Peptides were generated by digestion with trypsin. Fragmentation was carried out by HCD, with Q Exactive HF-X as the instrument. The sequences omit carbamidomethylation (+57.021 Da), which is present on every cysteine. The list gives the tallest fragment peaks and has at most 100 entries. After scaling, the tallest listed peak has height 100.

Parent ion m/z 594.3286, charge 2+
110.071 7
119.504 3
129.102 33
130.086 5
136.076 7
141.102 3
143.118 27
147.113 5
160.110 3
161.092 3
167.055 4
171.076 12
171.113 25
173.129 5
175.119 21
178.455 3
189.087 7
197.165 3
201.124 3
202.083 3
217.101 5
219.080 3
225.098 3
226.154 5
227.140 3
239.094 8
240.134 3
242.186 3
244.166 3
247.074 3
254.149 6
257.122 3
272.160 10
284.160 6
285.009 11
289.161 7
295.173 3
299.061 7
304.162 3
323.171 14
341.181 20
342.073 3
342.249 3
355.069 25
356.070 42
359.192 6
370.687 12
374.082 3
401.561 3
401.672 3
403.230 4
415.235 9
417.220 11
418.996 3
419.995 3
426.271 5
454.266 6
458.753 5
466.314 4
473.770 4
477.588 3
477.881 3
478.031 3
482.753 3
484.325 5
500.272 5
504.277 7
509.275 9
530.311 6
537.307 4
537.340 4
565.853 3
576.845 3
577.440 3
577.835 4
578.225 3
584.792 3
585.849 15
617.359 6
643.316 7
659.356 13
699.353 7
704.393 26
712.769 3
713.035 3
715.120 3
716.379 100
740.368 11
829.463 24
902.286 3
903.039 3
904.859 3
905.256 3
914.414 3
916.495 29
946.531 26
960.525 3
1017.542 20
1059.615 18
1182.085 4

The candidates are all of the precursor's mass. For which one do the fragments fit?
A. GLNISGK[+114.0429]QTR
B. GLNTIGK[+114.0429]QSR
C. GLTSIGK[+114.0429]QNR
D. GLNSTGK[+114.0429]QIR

It's C: GLTSIGK[+114.0429]QNR.

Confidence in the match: confident
Identified fragments:
- 716.379: y5
- 916.495: y7
- 143.118: a2
- 171.113: b2
- 829.463: y6
- 175.119: y1
- 341.181: b4-H2O
- 1017.542: y8
- 659.356: y4
- 171.076: int TS-H2O
- 417.220: y3
- 272.160: b3
- 415.235: y6++
- 509.275: y8++
- 189.087: int TS
- 289.161: y2
- 699.353: y5-NH3
- 254.149: b3-H2O
- 359.192: b4
- 454.266: b5-H2O
- 458.753: y7++
- 173.129: int SI-CO
- 500.272: y8-H2O++
- 201.124: int SI
- 244.166: a3
- 161.092: int TS-CO